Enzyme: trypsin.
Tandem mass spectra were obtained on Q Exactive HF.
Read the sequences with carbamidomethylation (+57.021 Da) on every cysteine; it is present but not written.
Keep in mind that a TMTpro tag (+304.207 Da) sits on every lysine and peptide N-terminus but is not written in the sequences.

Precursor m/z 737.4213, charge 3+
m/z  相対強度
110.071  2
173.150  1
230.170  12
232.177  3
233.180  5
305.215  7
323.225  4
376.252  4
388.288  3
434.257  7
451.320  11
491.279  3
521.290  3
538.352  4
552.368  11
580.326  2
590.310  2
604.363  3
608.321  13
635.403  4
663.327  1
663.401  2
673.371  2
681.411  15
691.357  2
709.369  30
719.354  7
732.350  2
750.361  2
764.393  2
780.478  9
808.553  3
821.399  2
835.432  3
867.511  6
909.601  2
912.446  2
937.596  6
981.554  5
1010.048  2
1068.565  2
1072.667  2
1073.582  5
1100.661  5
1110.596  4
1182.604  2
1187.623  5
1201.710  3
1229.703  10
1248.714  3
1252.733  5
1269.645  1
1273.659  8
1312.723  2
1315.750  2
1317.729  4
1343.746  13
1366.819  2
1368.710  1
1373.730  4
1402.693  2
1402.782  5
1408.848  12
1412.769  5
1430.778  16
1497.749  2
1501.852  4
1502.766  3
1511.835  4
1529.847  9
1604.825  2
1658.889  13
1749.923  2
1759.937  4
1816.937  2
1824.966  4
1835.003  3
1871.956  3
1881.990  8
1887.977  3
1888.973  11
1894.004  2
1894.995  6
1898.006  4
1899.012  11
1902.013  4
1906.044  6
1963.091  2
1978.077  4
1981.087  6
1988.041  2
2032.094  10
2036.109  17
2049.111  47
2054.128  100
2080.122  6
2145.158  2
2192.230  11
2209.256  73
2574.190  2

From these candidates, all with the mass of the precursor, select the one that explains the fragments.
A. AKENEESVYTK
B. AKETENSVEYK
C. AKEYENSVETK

Answer: C
The number of matched b and y ions is 10 for A, 8 for B and 22 for C.

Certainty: 99%
Peak annotations: 305.215 = cleaved tag, 376.252 = b1, 434.257 = y5++, 451.320 = y1, 491.279 = y6++, 552.368 = y2, 663.401 = y3-H2O, 681.411 = y3, 780.478 = y4, 808.553 = b2, 867.511 = y5, 909.601 = a3, 937.596 = b3, 981.554 = y6, 1072.667 = a4, 1100.661 = b4, 1110.596 = y7, 1201.710 = a5, 1229.703 = b5, 1273.659 = y8, 1315.750 = a6, 1343.746 = b6, 1402.693 = y9, 1402.782 = a7, 1412.769 = b7-H2O, 1430.778 = b7, 1501.852 = a8, 1511.835 = b8-H2O, 1529.847 = b8, 1658.889 = b9, 1759.937 = b10, 1835.003 = y10